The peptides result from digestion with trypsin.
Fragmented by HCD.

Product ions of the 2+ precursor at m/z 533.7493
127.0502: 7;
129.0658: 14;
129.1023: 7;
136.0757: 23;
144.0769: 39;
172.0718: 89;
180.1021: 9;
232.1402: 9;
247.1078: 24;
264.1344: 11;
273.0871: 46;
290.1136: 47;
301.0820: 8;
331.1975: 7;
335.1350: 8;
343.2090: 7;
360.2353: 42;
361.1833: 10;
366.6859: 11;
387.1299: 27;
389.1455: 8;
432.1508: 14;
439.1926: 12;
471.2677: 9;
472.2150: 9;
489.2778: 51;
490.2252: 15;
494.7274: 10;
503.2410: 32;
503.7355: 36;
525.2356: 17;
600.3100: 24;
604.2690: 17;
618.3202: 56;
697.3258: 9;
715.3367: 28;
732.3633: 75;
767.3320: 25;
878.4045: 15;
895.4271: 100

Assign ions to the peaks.
360.2353 [y3]; 489.2778 [y4]; 618.3202 [y5]; 732.3633 [y6]; 366.6859 [y6++]; 895.4271 [y7]; 172.0718 [b1]; 335.1350 [b2]; 129.1023 [y1-H2O]; 343.2090 [y3-NH3]; 471.2677 [y4-H2O]; 600.3100 [y5-H2O]; 715.3367 [y6-NH3]; 878.4045 [y7-NH3]; 432.1508 [b3-NH3]; 144.0769 [a1]; 525.2356 [precursor-NH3++]; 472.2150 [internal EEGR]; 136.0757 [imm(Y)]

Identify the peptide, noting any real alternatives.
[Carbamyl]-QYNEEGRK
Conf.: near certain

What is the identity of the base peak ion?
The signal at m/z 895.4271 corresponds to y7, namely the last 7 residues (YNEEGRK), charge 1+.

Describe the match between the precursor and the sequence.
From the calculated m/z, 533.7492, an error of +0.1 ppm follows.

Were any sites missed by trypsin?
1 missed: after R7.

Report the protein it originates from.
Heterogeneous nuclear ribonucleoprotein U-like protein 1 (HNRNPUL1, Q9BUJ2), residues 593 to 600.